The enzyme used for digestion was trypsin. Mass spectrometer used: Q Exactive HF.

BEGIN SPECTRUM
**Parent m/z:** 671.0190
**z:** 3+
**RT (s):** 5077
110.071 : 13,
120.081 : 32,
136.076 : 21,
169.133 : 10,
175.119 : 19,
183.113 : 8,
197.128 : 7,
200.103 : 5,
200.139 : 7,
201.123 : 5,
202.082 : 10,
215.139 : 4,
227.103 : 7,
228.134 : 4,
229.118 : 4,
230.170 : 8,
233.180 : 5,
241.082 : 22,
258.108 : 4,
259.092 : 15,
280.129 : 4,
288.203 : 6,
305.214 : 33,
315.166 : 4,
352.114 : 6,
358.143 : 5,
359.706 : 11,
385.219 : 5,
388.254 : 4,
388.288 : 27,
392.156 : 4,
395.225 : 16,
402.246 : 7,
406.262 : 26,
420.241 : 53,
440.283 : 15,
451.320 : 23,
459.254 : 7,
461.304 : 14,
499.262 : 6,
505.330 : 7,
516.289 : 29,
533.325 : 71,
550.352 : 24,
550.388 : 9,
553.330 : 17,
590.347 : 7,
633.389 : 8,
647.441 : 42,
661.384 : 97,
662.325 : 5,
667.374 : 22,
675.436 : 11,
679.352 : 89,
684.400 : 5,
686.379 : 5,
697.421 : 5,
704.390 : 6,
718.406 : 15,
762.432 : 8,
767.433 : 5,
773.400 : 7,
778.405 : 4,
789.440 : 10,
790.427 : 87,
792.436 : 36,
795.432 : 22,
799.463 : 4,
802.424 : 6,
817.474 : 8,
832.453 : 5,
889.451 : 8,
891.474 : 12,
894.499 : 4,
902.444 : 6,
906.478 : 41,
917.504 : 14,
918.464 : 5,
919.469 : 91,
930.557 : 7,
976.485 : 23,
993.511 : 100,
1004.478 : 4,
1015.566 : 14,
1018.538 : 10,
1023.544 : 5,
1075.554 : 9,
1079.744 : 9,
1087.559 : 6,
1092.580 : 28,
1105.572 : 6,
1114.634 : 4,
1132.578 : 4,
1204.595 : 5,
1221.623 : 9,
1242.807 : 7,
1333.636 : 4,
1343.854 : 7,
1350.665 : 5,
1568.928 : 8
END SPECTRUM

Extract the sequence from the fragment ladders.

Converting the precursor at m/z 671.0190 (3+) to neutral mass gives 2010.035 Da.

Here is the y series, read from the C-terminus and starting from water plus a proton (19.018):
y1 175.119: +156.101 = R
y2 288.203: +113.084 = L/I
y3 402.246: +114.043 = N
y4 516.289: +114.043 = N
y5 679.352: +163.063 = Y
y6 792.436: +113.084 = L/I
y7 906.478: +114.042 = N
y8 993.511: +87.033 = S
y9 1092.580: +99.069 = V
y10 1221.623: +129.043 = E
y11 1350.665: +129.042 = E
Subtract the last y ion from the whole peptide (MH+): 660.38 = an unread stretch

b series (read from the N-terminus; start 1.007, a proton):
b1 420.241: +419.234 = D with the terminal +304.21
b2 533.325: +113.084 = L/I
b3 661.384: +128.059 = Q
b4 790.427: +129.043 = E
b5 919.469: +129.042 = E
b6 1018.538: +99.069 = V
b7 1105.572: +87.034 = S

So the match is [+304.2071]-DLQEEVSNLYNNIR, and its mass works out to 2010.034 Da. The masses do not tell L from I, so that choice is not read from the ladders.

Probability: 99%
Explained peaks:
175.119	y1
288.203	y2
402.246	y3
516.289	y4
679.352	y5
792.436	y6
906.478	y7
993.511	y8
1092.580	y9
1221.623	y10
1350.665	y11
420.241	b1
533.325	b2
661.384	b3
790.427	b4
919.469	b5
1018.538	b6
1105.572	b7
385.219	y3-NH3
499.262	y4-NH3
662.325	y5-NH3
889.451	y7-NH3
976.485	y8-NH3
1075.554	y9-NH3
1204.595	y10-NH3
1333.636	y11-NH3
773.400	b4-NH3
902.444	b5-NH3
1087.559	b7-H2O
505.330	a2
633.389	a3
762.432	a4
891.474	a5
200.139	internal NL-CO
201.123	internal EV-CO
202.082	internal SN
228.134	internal NL
229.118	internal EV
241.082	internal EE-H2O
258.108	internal QE
259.092	internal EE
315.166	internal SNL
392.156	internal YNN
136.076	immonium Y
305.214	cleaved tag